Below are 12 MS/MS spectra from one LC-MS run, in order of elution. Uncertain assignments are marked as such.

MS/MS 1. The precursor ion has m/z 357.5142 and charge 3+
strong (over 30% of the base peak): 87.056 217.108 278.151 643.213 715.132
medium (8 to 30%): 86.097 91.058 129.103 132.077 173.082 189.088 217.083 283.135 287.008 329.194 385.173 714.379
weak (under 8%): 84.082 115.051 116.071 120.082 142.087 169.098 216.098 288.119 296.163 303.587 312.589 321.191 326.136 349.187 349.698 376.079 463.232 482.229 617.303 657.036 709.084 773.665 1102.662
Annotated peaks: no assignments
Sequences that fit: unidentified

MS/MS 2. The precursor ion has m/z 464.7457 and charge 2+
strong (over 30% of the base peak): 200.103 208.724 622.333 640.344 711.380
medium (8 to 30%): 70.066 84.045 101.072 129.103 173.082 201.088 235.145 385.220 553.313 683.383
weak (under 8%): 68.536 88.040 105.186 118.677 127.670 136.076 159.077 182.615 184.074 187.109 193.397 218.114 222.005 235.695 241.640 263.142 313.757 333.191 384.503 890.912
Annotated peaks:
- y2, 218.114
- b3, 385.220
- b4 2+, 241.640
- b5, 553.313
- b6, 640.344
- b7, 711.380
- y2-H2O, 200.103
- y2-NH3, 201.088
- b6-H2O, 622.333
- a7, 683.383
- AS internal, 159.077
- imm(P), 70.066
- imm(E-H2O), 84.045
- imm(Q), 101.072
Sequences that fit:
#1 REVPASAQA, 0.95

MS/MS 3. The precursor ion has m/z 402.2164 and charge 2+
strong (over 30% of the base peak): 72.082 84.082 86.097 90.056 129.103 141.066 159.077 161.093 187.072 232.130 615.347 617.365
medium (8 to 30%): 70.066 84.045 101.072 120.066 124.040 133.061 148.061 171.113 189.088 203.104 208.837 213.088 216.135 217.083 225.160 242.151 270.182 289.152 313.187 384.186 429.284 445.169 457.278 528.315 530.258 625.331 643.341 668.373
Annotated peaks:
- y1, 90.056
- y2, 161.093
- y7, 617.365
- b2, 187.072
- b6, 530.258
- b7, 643.341
- y4-H2O, 313.187
- b4-H2O, 384.186
- b7-H2O, 625.331
- a2, 159.077
- a7, 615.347
- GI internal, 171.113
- ES-CO internal, 189.088
- SK internal, 216.135
- ES internal, 217.083
- AGI internal, 242.151
- imm(E-H2O), 84.045
- imm(K-NH3), 84.082
- imm(L/I), 86.097
Sequences that fit:
#1 GESKAGIAA, 0.80
#2 something else, 0.20

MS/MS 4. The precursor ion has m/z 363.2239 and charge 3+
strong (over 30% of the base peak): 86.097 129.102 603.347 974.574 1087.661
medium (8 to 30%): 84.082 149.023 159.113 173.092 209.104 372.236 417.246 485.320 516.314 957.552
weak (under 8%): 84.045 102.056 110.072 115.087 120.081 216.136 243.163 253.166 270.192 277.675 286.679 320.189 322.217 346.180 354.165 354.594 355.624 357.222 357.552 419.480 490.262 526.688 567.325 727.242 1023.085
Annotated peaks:
- y3, 417.246
- y4, 516.314
- y5, 603.347
- y8, 974.574
- b2, 270.192
- b3, 357.222
- b4, 485.320
- b4 2+, 243.163
- b5 2+, 286.679
- y8-NH3, 957.552
- b2-NH3, 253.166
- b5-H2O 2+, 277.675
- precursor-NH3 3+, 357.552
- precursor, 1087.661
- SK internal, 216.136
- RSK internal, 372.236
- imm(E-H2O), 84.045
- imm(K-NH3), 84.082
- imm(L/I), 86.097
- imm(E), 102.056
Sequences that fit:
#1 IRSKSVREL, 0.95

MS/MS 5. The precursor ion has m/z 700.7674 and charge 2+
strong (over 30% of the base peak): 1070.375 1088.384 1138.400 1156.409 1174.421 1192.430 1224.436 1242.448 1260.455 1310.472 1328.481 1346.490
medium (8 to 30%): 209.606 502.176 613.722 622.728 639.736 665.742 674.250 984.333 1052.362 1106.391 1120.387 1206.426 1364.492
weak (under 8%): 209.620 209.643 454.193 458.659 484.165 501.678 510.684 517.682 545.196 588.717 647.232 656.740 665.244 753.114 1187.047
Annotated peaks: no assignments
Sequences that fit: no reliable match

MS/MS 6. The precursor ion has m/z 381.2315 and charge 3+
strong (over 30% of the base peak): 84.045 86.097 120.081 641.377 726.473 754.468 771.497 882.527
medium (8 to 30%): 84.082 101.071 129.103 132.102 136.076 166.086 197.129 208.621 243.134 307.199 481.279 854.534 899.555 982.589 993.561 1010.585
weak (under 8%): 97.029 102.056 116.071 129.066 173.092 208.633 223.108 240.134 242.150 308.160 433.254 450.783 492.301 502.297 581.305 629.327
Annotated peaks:
- y1, 132.102
- b2, 242.150
- b6, 754.468
- b7, 882.527
- b8, 1010.585
- y2-NH3, 243.134
- b7-NH3 2+, 433.254
- b8-NH3, 993.561
- a1, 101.071
- a6, 726.473
- a7, 854.534
- a8, 982.589
- imm(Q-NH3), 84.045
- imm(L/I), 86.097
Sequences that fit:
#1 QLSLRRQQI, 0.40
#2 something else, 0.60

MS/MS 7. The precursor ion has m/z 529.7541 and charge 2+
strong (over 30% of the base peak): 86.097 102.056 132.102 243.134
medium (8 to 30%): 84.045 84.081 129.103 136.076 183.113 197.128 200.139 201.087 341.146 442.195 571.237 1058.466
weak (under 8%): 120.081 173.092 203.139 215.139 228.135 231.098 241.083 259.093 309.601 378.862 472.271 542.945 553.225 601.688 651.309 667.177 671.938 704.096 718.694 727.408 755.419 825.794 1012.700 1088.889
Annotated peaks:
- y1, 132.102
- b2, 231.098
- b5, 571.237
- y2-H2O, 243.134
- b5-H2O, 553.225
- NL-CO internal, 200.139
- NL internal, 228.135
- DQP internal, 341.146
- imm(E-H2O), 84.045
- imm(L/I), 86.097
- imm(E), 102.056
Sequences that fit:
#1 TEDQPNLEI, 0.50
#2 something else, 0.50

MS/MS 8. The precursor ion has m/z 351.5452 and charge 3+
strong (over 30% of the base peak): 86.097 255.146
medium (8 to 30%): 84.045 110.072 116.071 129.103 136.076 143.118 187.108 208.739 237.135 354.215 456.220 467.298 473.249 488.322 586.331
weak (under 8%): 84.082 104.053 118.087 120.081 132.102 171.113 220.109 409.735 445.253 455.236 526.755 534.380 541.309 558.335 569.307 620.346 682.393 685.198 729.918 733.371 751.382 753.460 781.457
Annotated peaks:
- y1, 118.087
- y2, 255.146
- y3, 354.215
- y4, 467.298
- b4, 473.249
- b5, 586.331
- y2-H2O, 237.135
- b4-H2O, 455.236
- b4-NH3, 456.220
- b5-NH3, 569.307
- b6-NH3, 682.393
- b7-NH3, 781.457
- a4, 445.253
- a5, 558.335
- imm(Q-NH3), 84.045
- imm(L/I), 86.097
- imm(H), 110.072
Sequences that fit:
#1 QRTSLIVHV, 0.98

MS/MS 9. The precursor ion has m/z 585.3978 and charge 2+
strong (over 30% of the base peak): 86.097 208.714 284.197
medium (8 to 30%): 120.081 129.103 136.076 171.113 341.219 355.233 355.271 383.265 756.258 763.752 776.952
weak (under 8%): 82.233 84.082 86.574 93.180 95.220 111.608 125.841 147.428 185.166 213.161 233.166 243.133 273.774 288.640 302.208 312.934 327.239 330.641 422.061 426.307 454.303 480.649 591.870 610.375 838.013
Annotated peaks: no assignments
Sequences that fit: not identified

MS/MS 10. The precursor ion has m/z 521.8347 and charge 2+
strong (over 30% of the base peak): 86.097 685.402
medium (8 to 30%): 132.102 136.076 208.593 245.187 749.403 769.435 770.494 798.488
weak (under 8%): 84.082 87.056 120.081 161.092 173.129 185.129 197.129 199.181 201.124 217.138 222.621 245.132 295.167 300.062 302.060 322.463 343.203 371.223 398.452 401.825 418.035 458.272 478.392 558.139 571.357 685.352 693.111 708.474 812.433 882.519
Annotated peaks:
- y1, 132.102
- y2, 245.187
- b4, 458.272
- b5, 571.357
- b6, 685.402
- b6 2+, 343.203
- b7, 798.488
- a7, 770.494
- IS-CO internal, 173.129
- IS internal, 201.124
- imm(L/I), 86.097
- imm(N), 87.056
Sequences that fit:
#1 RISTINILL, 0.85
#2 something else, 0.15

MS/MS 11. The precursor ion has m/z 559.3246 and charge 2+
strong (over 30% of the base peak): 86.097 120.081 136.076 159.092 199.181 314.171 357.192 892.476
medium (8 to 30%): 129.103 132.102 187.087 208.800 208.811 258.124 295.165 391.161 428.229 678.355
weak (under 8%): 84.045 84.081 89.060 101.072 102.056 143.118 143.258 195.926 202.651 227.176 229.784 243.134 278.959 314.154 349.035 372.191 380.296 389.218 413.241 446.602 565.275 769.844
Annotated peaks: no assignments
Sequences that fit: no peptide assigned

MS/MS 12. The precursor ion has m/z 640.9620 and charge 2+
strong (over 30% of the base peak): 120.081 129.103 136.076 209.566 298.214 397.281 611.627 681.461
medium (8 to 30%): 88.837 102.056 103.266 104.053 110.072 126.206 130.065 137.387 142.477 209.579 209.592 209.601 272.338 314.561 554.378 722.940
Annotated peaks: no assignments
Sequences that fit: unidentified

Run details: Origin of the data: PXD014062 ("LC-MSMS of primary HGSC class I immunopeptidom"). Source organism: Homo sapiens. Conditions of this sample: material: ovarian tumor tissue; clinical group: high-grade serous ovarian carcinoma; extract: MHC class I immunoprecipitated peptides (W6/32). Enzyme: none (no digestion step). The measurements were made on Q Exactive HF.